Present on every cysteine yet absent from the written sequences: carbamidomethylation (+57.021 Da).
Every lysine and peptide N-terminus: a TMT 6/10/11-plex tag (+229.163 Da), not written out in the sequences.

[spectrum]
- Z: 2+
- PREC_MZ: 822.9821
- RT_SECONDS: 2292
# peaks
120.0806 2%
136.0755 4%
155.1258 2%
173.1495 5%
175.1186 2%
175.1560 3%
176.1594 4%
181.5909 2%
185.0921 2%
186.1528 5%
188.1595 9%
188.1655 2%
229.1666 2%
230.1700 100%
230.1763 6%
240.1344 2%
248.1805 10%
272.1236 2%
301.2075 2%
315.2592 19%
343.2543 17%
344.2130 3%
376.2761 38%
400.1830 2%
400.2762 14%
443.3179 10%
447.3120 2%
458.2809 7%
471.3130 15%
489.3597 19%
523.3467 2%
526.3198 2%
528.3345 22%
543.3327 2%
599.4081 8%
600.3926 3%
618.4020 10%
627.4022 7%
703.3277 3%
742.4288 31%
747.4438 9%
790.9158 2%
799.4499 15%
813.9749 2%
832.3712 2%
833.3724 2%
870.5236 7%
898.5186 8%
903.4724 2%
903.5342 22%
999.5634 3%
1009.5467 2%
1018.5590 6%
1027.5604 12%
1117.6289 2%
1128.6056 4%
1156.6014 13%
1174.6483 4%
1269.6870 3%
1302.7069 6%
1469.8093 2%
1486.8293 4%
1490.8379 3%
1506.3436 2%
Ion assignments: [(376.2761, "y1 +K"), (489.3597, "y2 +I"), (618.4020, "y3 +E"), (747.4438, "y4 +E"), (903.5342, "y6 +GV"), (1018.5590, "y7 +D"), (1117.6289, "y8 +V"), (1174.6483, "y9 +G"), (1302.7069, "y11 +GA"), (343.2543, "b1 +L"), (400.2762, "b2 +G"), (471.3130, "b3 +A"), (528.3345, "b4 +G"), (627.4022, "b5 +V"), (742.4288, "b6 +D"), (799.4499, "b7 +G"), (898.5186, "b8 +V"), (1027.5604, "b9 +E"), (1156.6014, "b10 +E"), (1269.6870, "b11 +I"), (600.3926, "y3-H2O"), (1009.5467, "b9-H2O"), (315.2592, "a1"), (443.3179, "a3"), (599.4081, "a5"), (870.5236, "a8"), (999.5634, "a9"), (1128.6056, "a10"), (813.9749, "prec-H2O++"), (272.1236, "internal GVD"), (230.1700, "intact tag")]
Candidate: LGAGVDGVEEIK
Posterior probability: 99%
Chemical formula: C67[13C]8H127N15[15N]2O23
Precursor mass error: -0.2 ppm
Share of listed intensity explained: 80%
Bonds covered: 11 of 11
Source protein: Ribosomal protein S6 kinase (Rps6ka2, A0A8I6AWJ2)
Residues: 331-342
Measured neutral mass: 1643.950 Da
Stretches of unproven order: none

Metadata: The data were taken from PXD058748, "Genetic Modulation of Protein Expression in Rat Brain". The sample was taken from Rattus norvegicus. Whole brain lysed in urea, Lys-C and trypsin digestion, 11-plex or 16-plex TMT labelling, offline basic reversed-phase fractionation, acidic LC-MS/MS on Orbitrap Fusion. Sample conditions: material: whole brain. Protease for the digest: trypsin. Instrument: Orbitrap Fusion (fragmentation by HCD).